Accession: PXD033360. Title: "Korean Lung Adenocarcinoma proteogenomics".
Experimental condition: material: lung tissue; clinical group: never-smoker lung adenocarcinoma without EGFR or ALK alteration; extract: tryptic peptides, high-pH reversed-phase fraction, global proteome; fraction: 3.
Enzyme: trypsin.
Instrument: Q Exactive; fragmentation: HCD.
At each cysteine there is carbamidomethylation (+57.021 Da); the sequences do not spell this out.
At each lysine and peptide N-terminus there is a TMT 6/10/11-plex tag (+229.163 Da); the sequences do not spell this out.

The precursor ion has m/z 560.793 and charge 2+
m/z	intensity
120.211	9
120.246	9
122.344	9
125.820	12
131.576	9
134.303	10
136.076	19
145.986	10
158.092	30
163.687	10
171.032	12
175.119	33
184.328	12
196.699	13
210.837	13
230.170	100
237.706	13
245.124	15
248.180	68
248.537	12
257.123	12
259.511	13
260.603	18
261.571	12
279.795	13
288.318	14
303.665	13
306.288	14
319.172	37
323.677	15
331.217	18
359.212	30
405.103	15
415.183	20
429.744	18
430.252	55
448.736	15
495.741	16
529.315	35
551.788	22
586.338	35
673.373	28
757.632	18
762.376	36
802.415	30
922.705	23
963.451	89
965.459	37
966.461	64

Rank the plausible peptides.
1) EAVGSEGSR 0.99

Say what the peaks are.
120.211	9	none
120.246	9	none
122.344	9	none
125.820	12	none
131.576	9	none
134.303	10	none
136.076	19	none
145.986	10	none
158.092	30	y1-NH3
163.687	10	none
171.032	12	none
175.119	33	y1
184.328	12	none
196.699	13	none
210.837	13	none
230.170	100	intact tag
237.706	13	none
245.124	15	y2-NH3
248.180	68	none
248.537	12	none
257.123	12	none
259.511	13	none
260.603	18	none
261.571	12	none
279.795	13	none
288.318	14	none
303.665	13	none
306.288	14	none
319.172	37	y3
323.677	15	none
331.217	18	a1
359.212	30	b1
405.103	15	none
415.183	20	none
429.744	18	none
430.252	55	b2
448.736	15	none
495.741	16	none
529.315	35	b3
551.788	22	prec-H2O 2+
586.338	35	b4
673.373	28	b5
757.632	18	none
762.376	36	y8
802.415	30	b6
922.705	23	none
963.451	89	none
965.459	37	none
966.461	64	none